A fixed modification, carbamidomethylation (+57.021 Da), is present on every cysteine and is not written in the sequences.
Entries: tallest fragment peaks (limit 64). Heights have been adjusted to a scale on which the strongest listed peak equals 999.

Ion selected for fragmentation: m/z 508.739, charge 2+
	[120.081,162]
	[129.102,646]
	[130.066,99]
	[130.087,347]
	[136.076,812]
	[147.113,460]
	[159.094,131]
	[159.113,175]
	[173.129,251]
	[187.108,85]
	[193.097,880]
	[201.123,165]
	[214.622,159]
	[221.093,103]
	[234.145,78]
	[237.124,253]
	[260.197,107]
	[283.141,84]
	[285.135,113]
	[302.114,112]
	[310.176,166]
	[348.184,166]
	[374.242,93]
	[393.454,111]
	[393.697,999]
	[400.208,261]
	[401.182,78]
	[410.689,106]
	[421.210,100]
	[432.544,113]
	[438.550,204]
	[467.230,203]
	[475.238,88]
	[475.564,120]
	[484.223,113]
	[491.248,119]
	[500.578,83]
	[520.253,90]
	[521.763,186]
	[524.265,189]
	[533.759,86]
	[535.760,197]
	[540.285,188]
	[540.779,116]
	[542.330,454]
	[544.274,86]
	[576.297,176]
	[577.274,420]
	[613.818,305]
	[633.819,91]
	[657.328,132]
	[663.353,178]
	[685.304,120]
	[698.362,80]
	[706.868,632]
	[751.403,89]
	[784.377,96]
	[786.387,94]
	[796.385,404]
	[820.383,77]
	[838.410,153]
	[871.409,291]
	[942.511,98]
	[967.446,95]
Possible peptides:
1) GYGYDINSK - 0.99
Modified residues: none | Formula: C45H65N11O16 | Intensity explained: 30% | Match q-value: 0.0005 | Protein's organism: Dicentrarchus labrax | Precursor neutral mass: 1015.463 Da
Fragment annotation: {"193.097": "a2", "136.076": "immonium Y", "129.102": "y1-H2O", "147.113": "y1", "796.385": "y7", "130.087": "y1-NH3", "576.297": "y5", "348.184": "y3", "221.093": "b2", "234.145": "y2"}

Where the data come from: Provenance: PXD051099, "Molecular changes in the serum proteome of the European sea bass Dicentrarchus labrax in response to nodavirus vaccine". Organism: Dicentrarchus labrax. The peptides come from proteins digested with trypsin. The instrument was Orbitrap Exploris 480.